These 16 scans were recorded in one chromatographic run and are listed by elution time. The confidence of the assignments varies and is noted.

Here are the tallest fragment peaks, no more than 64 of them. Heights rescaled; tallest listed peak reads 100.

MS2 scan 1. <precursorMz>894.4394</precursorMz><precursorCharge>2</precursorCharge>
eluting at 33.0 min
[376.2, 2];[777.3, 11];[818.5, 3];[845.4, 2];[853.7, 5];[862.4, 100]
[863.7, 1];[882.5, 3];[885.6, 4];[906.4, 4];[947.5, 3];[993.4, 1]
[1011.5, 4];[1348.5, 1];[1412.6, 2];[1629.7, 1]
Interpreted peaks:
ion	m/z
y1+ +K(+229.16)	376.2
y5+	882.5
y6+ +E	1011.5
b5+	777.3
b6+ +E	906.4
b10+	1412.6
precursor-H2O++	885.6
Match: (+229.16)-ASNC(+57.02)DEPM(+15.99)YVK(+229.16) (0.90)

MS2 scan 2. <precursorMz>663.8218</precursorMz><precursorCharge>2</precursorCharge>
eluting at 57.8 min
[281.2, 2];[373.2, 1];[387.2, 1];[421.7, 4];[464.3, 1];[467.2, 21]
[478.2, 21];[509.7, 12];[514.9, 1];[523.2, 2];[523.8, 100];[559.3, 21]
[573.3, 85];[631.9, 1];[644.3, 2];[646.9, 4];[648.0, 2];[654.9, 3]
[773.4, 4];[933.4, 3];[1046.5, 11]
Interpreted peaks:
ion	m/z
y2+ +VY	281.2
b3+ +(+229.16)-HNY	644.3
b4+ +E	773.4
b5+ +C(+57.02)	933.4
b5++	467.2
b6+ +L	1046.5
b6++	523.8
b7++ +V	573.3
b2-NH3+	464.3
precursor-H2O++	654.9
Match: (+229.16)-HNYEC(+57.02)LVY (0.99)

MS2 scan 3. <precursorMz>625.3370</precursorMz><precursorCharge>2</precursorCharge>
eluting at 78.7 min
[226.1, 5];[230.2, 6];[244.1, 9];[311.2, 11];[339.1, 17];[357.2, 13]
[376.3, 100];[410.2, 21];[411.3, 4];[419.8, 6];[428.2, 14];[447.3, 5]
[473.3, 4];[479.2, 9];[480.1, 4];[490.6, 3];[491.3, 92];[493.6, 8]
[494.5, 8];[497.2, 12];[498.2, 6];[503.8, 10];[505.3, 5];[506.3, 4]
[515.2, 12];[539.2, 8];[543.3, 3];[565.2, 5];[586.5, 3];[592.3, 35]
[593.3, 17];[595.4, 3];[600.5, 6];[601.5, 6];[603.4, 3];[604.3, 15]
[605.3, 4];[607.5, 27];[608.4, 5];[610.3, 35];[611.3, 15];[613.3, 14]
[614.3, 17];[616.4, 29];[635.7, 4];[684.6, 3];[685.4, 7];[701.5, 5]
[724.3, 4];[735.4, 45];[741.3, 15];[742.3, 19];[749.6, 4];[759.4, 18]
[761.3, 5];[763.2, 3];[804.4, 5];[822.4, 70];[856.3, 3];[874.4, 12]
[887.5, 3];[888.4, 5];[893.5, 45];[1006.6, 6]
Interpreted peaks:
ion	m/z
y1+ +K(+229.16)	376.3
y2+ +D	491.3
y4+ +LM	735.4
y5+ +S	822.4
y6+ +A	893.5
y6++	447.3
y7+ +I	1006.6
y7++	503.8
b2+ +EN	244.1
b3+ +I	357.2
b4+ +A	428.2
b5+ +S	515.2
b7+ +LM	759.4
b8+ +D	874.4
y2-H2O+	473.3
y3-H2O+	604.3
y5-H2O+	804.4
b2-H2O+	226.1
b3-H2O+	339.1
b4-H2O+	410.2
b5-H2O+	497.2
b6-H2O+	610.3
b7-H2O+	741.3
b7-NH3+	742.3
b8-H2O+	856.3
precursor-H2O++	616.4
Match: ENIASLMDK(+229.16) (0.99)

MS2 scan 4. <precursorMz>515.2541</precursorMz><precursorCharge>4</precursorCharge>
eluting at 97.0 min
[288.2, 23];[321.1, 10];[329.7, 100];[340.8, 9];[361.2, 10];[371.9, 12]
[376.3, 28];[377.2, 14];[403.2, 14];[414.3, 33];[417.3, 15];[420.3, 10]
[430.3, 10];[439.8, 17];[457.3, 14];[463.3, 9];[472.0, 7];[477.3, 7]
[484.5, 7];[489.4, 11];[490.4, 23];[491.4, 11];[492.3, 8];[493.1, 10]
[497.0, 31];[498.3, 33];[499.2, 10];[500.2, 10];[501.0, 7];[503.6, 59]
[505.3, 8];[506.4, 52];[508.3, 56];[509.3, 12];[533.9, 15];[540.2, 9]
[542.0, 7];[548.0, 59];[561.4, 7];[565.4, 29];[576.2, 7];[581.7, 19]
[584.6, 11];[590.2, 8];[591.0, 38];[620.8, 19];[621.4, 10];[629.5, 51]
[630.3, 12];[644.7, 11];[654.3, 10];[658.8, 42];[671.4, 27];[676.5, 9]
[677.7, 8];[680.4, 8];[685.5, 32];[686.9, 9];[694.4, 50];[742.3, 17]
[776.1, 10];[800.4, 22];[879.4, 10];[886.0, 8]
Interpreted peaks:
ion	m/z
y2+ +IR	288.2
y3+ +E	417.3
y6+ +LDD(-18.01)	742.3
y7+ +H	879.4
y8++ +L	497.0
y9++ +H	565.4
y11++ +EE	694.4
y12++ +Y	776.1
b1+ +(+229.16)-M	361.2
b2+ +F	508.3
b3+ +Y	671.4
b4+ +E	800.4
b6++ +EH	533.9
b7++ +L	590.2
b8++ +H	658.8
b9+++ +L	477.3
b11+++ +DD(-18.01)	548.0
b12++ +E	886.0
b2+ isotope	509.3
Match: (+229.16)-MFYEEHLHLDD(-18.01)EIR (0.45); alternatively (+229.16)-MFYEEHLHLD(-18.01)DEIR (0.45)
Too few site-determining ions to place the modification firmly.

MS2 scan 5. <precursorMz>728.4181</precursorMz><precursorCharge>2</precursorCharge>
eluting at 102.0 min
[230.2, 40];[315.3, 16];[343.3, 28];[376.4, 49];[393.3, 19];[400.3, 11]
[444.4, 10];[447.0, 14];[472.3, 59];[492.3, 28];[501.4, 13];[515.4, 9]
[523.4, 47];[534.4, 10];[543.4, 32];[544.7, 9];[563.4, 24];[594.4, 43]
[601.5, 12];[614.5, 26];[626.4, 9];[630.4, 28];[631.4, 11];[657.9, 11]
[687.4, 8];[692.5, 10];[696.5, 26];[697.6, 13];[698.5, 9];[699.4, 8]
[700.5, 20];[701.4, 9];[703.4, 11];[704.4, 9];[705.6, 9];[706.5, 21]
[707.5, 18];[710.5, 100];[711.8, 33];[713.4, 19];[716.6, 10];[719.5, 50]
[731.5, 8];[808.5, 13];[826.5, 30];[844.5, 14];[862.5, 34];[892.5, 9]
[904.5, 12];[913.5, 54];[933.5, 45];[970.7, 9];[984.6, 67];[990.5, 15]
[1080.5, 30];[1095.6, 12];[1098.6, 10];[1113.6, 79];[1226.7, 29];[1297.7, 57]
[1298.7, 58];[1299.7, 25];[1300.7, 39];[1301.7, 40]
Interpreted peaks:
ion	m/z
y1+ +K(+229.16)	376.4
y2+ +F	523.4
y3+ +A	594.4
y5+ +TM	826.5
y6+ +S	913.5
y7+ +A	984.6
y8+ +Q(+0.98)	1113.6
b1+ +(+229.16)-I	343.3
b2+ +Q(+0.98)	472.3
b3+ +A	543.4
b4+ +S	630.4
b5+ +T	731.5
b6+ +M	862.5
b7+ +A	933.5
b8+ +F	1080.5
y5-H2O+	808.5
y8-H2O+	1095.6
b5-H2O+	713.4
b6-H2O+	844.5
a1+	315.3
a2+	444.4
a3+	515.4
precursor-H2O++	719.5
b4+ isotope	631.4
Match: (+229.16)-IQ(+0.98)ASTMAFK(+229.16) (0.99)

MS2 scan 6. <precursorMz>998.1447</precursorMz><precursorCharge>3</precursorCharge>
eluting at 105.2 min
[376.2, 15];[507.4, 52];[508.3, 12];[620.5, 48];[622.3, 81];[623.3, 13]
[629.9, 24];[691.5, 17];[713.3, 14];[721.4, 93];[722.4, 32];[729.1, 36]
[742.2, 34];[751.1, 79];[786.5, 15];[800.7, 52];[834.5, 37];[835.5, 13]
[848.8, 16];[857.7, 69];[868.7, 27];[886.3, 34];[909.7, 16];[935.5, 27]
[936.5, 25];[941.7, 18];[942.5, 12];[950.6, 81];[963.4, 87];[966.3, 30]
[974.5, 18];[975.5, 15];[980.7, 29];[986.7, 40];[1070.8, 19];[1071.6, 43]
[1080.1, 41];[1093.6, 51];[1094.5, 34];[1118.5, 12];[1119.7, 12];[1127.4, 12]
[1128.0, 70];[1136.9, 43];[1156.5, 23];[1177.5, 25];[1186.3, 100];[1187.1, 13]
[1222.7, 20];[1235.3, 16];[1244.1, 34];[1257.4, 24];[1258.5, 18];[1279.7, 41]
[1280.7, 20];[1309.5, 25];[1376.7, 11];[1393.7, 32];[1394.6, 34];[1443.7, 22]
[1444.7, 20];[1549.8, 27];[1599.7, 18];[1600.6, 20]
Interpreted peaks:
ion	m/z
y1+ +K(+229.16)	376.2
y2+ +M	507.4
y3+ +D	622.3
y4+ +V	721.4
y5+ +L	834.5
y6+ +T	935.5
y8+ +TG	1093.6
y9+ +E	1222.7
y10+ +G	1279.7
y11+ +N	1393.7
y13+ +GV	1549.8
y14++ +W	868.7
b7+	1156.5
b8+ +T	1257.4
b9+ +W	1443.7
b10++ +G	751.1
b11+ +V	1599.7
b11++	800.7
b12++ +N	857.7
b13++ +G	886.3
b14++ +E	950.6
b17++ +TGT	1080.1
b18++ +L	1136.9
b19++ +V	1186.3
b21++ +DM	1309.5
y11-NH3+	1376.7
y16-H2O++ or y7-H2O+	974.5
b19-NH3++ or b19-H2O++	1177.5
y2+ isotope	508.3
y3+ isotope	623.3
y4+ isotope	722.4
y5+ isotope	835.5
y8+ isotope	1094.5
b8+ isotope	1258.5
y10+ isotope	1280.7
y11+ isotope	1394.6
b9+ isotope	1444.7
b11+ isotope	1600.6
Match: (+229.16)-HT(+27.99)QENC(+57.02)ETWGVNGETGTLVDMK(+229.16) (0.60); alternatively (+229.16)-HTQENC(+57.02)ET(+27.99)WGVNGETGTLVDMK(+229.16) (0.25)
Too few site-determining ions to place the modification firmly.

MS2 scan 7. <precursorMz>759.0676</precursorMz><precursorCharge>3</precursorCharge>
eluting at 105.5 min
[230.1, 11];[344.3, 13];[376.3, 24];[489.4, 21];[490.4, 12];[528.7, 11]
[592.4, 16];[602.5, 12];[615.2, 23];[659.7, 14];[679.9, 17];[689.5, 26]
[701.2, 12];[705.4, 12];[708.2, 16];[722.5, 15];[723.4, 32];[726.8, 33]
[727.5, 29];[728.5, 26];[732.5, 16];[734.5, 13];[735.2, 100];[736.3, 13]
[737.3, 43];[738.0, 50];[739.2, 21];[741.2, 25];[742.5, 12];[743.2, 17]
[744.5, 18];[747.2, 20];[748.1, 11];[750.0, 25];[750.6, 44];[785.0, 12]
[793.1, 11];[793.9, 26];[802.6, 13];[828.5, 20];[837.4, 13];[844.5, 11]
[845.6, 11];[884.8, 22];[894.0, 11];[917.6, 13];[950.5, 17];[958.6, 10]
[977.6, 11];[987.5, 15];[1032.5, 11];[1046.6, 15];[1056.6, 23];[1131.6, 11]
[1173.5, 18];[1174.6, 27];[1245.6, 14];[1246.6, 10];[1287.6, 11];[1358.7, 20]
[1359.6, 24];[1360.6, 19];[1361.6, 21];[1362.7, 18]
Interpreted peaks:
ion	m/z
y1+ +K(+229.16)	376.3
y2+ +L	489.4
y3+ +L	602.5
y4+ +S	689.5
y5+ +L	802.6
y6+ +D	917.6
y7+ +E	1046.6
y8++ +H	592.4
b7+	977.6
b10+ +N(+0.98)HE	1358.7
b10++	679.9
b11++ +D	737.3
b12++ +L	793.9
b13++ +S	837.4
b14++ +L	894.0
b5-H2O+	727.5
b12-H2O++	785.0
b6-H2O+ or b13-H2O++	828.5
Match: (+229.16)-EGEVTTMN(+0.98)HEDLSLLK(+229.16) (0.98)

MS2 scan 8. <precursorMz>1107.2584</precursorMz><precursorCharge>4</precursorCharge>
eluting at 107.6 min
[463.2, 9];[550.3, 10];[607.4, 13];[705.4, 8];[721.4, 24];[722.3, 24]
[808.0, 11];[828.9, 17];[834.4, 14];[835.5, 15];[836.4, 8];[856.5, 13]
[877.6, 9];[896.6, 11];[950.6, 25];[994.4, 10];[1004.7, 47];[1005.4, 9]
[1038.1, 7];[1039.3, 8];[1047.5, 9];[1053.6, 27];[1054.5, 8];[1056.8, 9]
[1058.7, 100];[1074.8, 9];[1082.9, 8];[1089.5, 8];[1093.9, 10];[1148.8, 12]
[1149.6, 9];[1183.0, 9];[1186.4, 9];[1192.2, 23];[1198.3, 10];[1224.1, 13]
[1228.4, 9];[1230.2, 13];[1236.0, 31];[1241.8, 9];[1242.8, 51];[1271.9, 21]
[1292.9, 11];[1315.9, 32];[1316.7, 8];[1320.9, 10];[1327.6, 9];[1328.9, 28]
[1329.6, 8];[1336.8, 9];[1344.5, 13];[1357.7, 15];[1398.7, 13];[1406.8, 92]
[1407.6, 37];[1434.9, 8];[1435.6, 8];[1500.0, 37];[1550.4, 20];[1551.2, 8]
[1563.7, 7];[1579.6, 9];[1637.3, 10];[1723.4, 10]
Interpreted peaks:
ion	m/z
y2+ +SK(+229.16)	463.2
y3+ +S	550.3
y4+ +G	607.4
y5+ +N(+0.98)	722.3
y6+ +L	835.5
y11+	1327.6
y14++ +GET	808.0
y29+++	1093.9
b7+	1047.5
b8+ +T	1148.8
b12+	1563.7
b19++	1228.4
b20++ +S	1271.9
b21++ +N	1328.9
b23++ +GV	1406.8
b25++ +GE	1500.0
b26++ +T	1550.4
b28++ +SS	1637.3
y5-NH3+	705.4
y6+ isotope	836.4
Match: (+229.16)-SQQVNNFTSNDVDMETDHYSNGVGETSSNGFLN(+0.98)GSSK(+229.16) (0.60); alternatively (+229.16)-SQQVNNFTSNDVDMETDHYSNGVGETSSN(+0.98)GFLNGSSK(+229.16) (0.20); alternatively (+229.16)-SQQVNNFTSNDVDMETDHYSN(+0.98)GVGETSSNGFLNGSSK(+229.16) (0.10)
Too few site-determining ions to place the modification firmly.

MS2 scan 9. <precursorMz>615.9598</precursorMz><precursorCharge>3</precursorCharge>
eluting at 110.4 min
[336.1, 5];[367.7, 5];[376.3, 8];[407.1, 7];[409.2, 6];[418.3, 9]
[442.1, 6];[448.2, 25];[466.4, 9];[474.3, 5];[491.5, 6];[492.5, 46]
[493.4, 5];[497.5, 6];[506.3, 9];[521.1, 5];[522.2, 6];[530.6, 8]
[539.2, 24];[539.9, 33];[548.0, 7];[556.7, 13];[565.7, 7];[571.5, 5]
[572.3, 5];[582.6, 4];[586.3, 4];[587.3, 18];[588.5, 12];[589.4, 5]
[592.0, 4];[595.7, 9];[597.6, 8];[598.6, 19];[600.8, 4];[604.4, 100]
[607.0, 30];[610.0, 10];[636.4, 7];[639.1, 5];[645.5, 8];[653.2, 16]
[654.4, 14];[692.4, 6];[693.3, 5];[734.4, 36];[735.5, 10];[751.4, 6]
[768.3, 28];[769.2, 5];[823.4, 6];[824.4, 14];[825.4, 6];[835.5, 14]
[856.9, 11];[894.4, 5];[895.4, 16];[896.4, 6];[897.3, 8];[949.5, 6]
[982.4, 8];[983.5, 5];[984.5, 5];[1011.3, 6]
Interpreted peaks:
ion	m/z
y4+	442.1
y5+ +P	539.2
y6+ +N	653.2
y7+ +D	768.3
y8+ +E	897.3
y9+ +N	1011.3
y9++	506.3
y10++ +T	556.7
b2+ +(+229.16)-IM	474.3
b3+ +L	587.3
b4+ +F	734.4
b5+ +T	835.5
b5++	418.3
b6+ +N	949.5
b7++ +E	539.9
b8++ +D	597.6
b13++	856.9
y5-NH3+	522.2
precursor-H2O+++	610.0
b4+ isotope	735.5
y7+ isotope	769.2
Match: (+229.16)-IMLFTNEDNPHGND (0.99)

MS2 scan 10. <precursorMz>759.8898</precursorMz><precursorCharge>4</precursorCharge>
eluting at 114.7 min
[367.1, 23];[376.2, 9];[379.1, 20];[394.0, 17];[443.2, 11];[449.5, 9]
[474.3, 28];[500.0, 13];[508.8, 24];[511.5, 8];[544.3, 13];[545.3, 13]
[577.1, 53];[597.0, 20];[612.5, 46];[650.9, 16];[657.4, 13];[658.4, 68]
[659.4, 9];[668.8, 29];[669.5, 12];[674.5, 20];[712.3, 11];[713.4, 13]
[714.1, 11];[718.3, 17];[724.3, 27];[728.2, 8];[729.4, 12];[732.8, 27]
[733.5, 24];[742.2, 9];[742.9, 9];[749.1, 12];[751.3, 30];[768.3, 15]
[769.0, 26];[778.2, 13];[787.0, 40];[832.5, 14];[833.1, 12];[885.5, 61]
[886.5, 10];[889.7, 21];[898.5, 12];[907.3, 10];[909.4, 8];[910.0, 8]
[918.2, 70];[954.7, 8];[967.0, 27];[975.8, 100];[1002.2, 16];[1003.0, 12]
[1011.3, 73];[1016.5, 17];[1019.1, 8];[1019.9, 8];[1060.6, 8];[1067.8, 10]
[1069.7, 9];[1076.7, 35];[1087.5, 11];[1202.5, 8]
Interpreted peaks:
ion	m/z
y1+ +K(+229.16)	376.2
y7++	511.5
y8++ +M	577.1
y12++	768.3
y13++ +Q	832.5
y14++ +N	889.7
y15++ +G	918.2
y16++ +D	975.8
y17++ +A	1011.3
y18++ +M	1076.7
y18+++	718.3
b2+ +(+229.16)-EN(+0.98)	474.3
b4+ +AL	658.4
b6+ +VQ	885.5
b7+ +M	1016.5
b8+ +A	1087.5
b9+ +D	1202.5
b12++ +GNQ	751.3
b13++ +A	787.0
y15+++ or y9++	612.5
b4+ isotope	659.4
b6+ isotope	886.5
Match: (+229.16)-EN(+0.98)ALVQMADGNQAQLAMSHLNGHK(+229.16) (0.95)

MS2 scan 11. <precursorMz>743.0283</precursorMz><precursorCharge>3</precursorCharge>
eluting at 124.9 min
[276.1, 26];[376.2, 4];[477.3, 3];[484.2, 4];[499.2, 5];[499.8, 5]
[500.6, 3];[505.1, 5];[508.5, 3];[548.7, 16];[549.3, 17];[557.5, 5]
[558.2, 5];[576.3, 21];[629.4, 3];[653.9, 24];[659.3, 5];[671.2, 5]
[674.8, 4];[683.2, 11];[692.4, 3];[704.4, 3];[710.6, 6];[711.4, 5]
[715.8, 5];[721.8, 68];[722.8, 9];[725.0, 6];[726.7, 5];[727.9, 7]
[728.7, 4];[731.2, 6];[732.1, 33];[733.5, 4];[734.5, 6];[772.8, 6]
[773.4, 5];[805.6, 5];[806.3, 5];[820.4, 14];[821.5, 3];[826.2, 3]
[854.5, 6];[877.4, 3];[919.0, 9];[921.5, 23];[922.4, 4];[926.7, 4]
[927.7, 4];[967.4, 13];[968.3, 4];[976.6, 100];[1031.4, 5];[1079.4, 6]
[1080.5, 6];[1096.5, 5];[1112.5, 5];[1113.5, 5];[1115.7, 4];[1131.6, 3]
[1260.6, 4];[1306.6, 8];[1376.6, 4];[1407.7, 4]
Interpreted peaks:
ion	m/z
y2+ +TR	276.1
y5+ +YEN(+0.98)	683.2
y7+ +FH	967.4
y7++	484.2
y8+ +E	1096.5
y8++	548.7
y10+ +PI	1306.6
y10++	653.9
b2+ +(+229.16)-C(+57.02)S	477.3
b3+ +V	576.3
b6+ +PFT	921.5
b8+ +PI	1131.6
b9+ +E	1260.6
b11++ +FH	772.8
b12++ +Y	854.5
b13++ +E	919.0
b14++ +N(+0.98)	976.6
y8-NH3+	1079.4
b3-H2O+	558.2
b5+ or y6+	820.4
b6+ isotope	922.4
y7+ isotope	968.3
Match: (+229.16)-C(+57.02)SVPFTPIEFHYEN(+0.98)TR (0.99)

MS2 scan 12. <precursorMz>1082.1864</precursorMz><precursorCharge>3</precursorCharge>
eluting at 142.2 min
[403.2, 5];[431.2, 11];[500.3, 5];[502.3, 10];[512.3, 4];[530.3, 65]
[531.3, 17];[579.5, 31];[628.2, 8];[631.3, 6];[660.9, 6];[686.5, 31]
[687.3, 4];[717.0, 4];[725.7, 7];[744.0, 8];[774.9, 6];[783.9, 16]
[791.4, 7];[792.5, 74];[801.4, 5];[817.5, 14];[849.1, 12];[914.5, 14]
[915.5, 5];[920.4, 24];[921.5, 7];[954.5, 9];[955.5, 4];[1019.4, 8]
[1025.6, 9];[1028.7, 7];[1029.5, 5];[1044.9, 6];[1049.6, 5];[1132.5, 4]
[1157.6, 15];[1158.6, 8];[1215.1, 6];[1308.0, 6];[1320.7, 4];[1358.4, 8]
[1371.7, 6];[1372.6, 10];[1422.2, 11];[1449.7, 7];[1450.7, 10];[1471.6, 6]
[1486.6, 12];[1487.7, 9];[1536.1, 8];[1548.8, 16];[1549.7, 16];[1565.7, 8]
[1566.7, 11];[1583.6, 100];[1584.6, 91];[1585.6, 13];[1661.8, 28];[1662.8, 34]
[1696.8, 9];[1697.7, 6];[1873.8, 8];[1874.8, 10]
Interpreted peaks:
ion	m/z
y4+	502.3
y5+ +E	631.3
y6+ +W	817.5
y7+ +H	954.5
y8+ +A	1025.6
y11+ +GC(+57.02)E	1371.7
y11++	686.5
y12+ +N(+0.98)	1486.6
y12++	744.0
y13+ +P	1583.6
y13++	792.5
y14+ +L	1696.8
y14++	849.1
y23++	1358.4
b2+ +(+229.16)-NS	431.2
b3+ +V	530.3
b6+ +PSS	801.4
b7+ +L	914.5
b8+ +N	1028.7
b9+ +E	1157.6
b9++	579.5
b10+ +Y	1320.7
b10++	660.9
b11+ +E	1449.7
b12+ +V	1548.8
b12++	774.9
b13+ +L	1661.8
b15+ +PN(+0.98)	1873.8
b22++	1372.6
b25++ +VVE	1536.1
y13-H2O+	1565.7
y13-NH3+	1566.7
b3-H2O+	512.3
b3+ isotope	531.3
b7+ isotope	915.5
y7+ isotope	955.5
b8+ isotope	1029.5
b9+ isotope	1158.6
y12+ isotope	1487.7
b12+ isotope	1549.7
y13+ isotope	1584.6
b13+ isotope	1662.8
y14+ isotope	1697.7
b15+ isotope	1874.8
Match: (+229.16)-NSVPSSLNEYEVLPN(+0.98)GC(+57.02)EAHWEVVER (0.95)

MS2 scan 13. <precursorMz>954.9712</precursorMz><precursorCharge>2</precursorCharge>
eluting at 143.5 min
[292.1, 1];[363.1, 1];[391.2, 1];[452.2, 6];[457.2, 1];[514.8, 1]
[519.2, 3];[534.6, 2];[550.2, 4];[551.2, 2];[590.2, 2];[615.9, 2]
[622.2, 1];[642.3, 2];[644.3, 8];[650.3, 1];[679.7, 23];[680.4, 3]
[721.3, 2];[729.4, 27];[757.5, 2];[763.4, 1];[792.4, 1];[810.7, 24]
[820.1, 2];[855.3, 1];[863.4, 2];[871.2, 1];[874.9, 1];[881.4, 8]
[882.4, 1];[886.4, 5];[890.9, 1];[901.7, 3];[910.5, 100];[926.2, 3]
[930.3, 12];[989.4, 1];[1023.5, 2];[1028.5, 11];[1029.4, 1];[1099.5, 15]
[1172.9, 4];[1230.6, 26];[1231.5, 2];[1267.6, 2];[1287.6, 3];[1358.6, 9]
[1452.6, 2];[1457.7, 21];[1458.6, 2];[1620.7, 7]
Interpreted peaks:
ion	m/z
y4+	452.2
y5+ +V	551.2
y6+ +A	622.2
y9+ +AMG	881.4
y15+	1452.6
b2+ +(+229.16)-NI	457.2
b4+ +NA	642.3
b6+ +DE	886.4
b8+ +AA	1028.5
b9+ +A	1099.5
b10+ +M	1230.6
b11+ +G	1287.6
b12+ +A	1358.6
b13+ +V	1457.7
b14+ +Y	1620.7
b16++ +QA	910.5
a5+	729.4
y9+ isotope	882.4
b8+ isotope	1029.4
b10+ isotope	1231.5
b13+ isotope	1458.6
Match: (+229.16)-NINADEAAAMGAVYQAA (0.99)

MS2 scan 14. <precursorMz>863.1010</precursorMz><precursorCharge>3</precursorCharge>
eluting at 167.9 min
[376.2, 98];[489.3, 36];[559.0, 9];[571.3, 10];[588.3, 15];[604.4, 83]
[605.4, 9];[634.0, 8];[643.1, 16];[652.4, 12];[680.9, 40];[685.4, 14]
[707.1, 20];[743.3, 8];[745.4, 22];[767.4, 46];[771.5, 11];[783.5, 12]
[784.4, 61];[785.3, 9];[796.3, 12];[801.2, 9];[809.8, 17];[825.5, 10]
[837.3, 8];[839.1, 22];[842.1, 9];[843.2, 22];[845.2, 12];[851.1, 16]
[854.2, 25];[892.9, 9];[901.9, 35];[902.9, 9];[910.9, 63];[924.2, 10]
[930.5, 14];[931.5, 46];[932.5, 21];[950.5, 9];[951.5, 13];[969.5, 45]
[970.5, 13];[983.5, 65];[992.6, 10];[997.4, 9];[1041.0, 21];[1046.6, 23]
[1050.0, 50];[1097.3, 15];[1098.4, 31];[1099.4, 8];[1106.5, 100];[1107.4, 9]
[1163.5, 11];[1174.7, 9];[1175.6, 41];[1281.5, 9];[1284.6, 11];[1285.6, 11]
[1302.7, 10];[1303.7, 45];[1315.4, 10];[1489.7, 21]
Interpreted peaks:
ion	m/z
y1+ +K(+229.16)	376.2
y2+ +L	489.3
y3+ +D	604.4
y4+ +Y	767.4
y6+ +DS	969.5
y7+ +E	1098.4
y9+ +GE	1284.6
y9++	643.1
y10++ +Q	707.1
y11++ +E	771.5
b4+	685.4
b5+ +V	784.4
b6+ +F	931.5
b7+ +D	1046.6
b8+ +E	1175.6
b9+ +Q	1303.7
b9++	652.4
b10++ +G	680.9
b11+ +E	1489.7
b11++	745.4
b12++ +E	809.8
b14++ +DS	910.9
b15++ +Y	992.6
b16++ +D	1050.0
b17++ +L	1106.5
y5-NH3+	837.3
y6-H2O+	951.5
b14-H2O++	901.9
b15-H2O++	983.5
b16-H2O++	1041.0
y3+ isotope	605.4
b5+ isotope	785.3
b6+ isotope	932.5
y6+ isotope	970.5
y7+ isotope	1099.4
y9+ isotope	1285.6
Match: (+229.16)-VQLN(+0.98)VFDEQGEEDSYDLK(+229.16) (0.55); alternatively (+229.16)-VQ(+0.98)LNVFDEQGEEDSYDLK(+229.16) (0.40)
Too few site-determining ions to place the modification firmly.

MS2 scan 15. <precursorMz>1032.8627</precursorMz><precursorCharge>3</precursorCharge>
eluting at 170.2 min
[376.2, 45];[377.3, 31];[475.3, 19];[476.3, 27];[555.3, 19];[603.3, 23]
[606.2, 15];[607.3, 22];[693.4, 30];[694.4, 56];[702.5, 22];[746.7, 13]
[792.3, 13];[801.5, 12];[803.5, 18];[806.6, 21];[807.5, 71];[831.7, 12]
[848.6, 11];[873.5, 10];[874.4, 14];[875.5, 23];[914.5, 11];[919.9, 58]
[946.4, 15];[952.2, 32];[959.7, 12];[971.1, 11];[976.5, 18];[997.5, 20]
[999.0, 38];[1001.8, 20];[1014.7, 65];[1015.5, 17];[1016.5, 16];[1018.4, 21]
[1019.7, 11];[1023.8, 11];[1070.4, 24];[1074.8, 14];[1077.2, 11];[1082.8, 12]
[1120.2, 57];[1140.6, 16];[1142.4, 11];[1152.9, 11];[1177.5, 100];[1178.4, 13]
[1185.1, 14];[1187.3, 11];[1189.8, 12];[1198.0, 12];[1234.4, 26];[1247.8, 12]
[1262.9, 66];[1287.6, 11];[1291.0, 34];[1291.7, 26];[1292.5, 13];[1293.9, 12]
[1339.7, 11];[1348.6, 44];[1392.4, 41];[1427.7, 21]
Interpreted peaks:
ion	m/z
y1+ +K(+229.16)	376.2
y2+ +V	475.3
y4+ +GA	603.3
y5+ +V	702.5
y6+ +V	801.5
y16++	919.9
y17++ +L	976.5
y18+++ +E	694.4
y20++ +SA	1120.2
y21++ +D	1177.5
y22++ +L	1234.4
y23++ +G	1262.9
y24++ +G	1291.0
y25++ +D	1348.6
y26++ +S	1392.4
y27++ +A	1427.7
y27+++	952.2
b24++	1198.0
b25++ +V	1247.8
b6-H2O+	555.3
Match: LEASDGGLDSAELAAELGMEHQAVVGAVK(+229.16) (0.99)

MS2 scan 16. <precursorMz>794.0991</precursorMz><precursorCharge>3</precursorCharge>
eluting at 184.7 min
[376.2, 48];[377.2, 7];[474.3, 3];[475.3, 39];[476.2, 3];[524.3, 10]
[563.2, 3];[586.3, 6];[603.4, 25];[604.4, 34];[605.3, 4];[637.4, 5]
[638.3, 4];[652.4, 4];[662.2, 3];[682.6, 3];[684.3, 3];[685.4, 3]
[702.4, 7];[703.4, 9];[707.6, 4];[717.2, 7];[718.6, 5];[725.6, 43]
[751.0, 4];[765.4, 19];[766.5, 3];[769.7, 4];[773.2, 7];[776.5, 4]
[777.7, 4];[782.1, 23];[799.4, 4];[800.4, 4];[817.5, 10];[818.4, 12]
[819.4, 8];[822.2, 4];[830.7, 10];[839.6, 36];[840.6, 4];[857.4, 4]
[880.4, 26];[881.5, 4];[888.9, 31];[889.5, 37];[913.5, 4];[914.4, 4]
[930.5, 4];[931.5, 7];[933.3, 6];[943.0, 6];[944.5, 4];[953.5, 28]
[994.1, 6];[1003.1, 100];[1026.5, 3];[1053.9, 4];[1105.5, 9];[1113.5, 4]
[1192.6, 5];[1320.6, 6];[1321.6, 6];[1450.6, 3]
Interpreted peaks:
ion	m/z
y1+ +K(+229.16)	376.2
y2+ +V	475.3
y3+ +Q(+0.98)	604.4
y4+ +V	703.4
y5+ +D	818.4
y6+ +L	931.5
y10++	702.4
y11++ +P	751.0
b2+ +(+229.16)-FF	524.3
b3+ +L	637.4
b4+ +Q	765.4
b5+ +D	880.4
b7+ +PQ	1105.5
b8+ +S	1192.6
b9+ +Q	1320.6
b10++ +E	725.6
b11++ +L	782.1
b12++ +D	839.6
b13++ +V	888.9
b14++ +Q(+0.98)	953.5
y6-H2O+	913.5
b12-H2O++	830.7
y2+ isotope	476.2
y3+ isotope	605.3
b4+ isotope	766.5
y5+ isotope	819.4
b5+ isotope	881.5
Match: (+229.16)-FFLQDPQSQELDVQ(+0.98)VK(+229.16) (0.55); alternatively (+229.16)-FFLQDPQSQ(+0.98)ELDVQVK(+229.16) (0.40)
Too few site-determining ions to place the modification firmly.

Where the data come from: Source species: Homo sapiens. Conditions of this sample: run type: fraction series; strain: Jurkat; material: cells; health: T-cell acute lymphoblastic leukemia cell line; time: 4 hours; tmt channels: vehicle (DMSO) x3, ALV1 1 µM, ALV2 1 µM; fraction: 5. The proteins were cleaved with trypsin. Instrument and fragmentation method: Orbitrap Fusion Lumos, CID. Fragment m/z values are accurate only to about 0.5.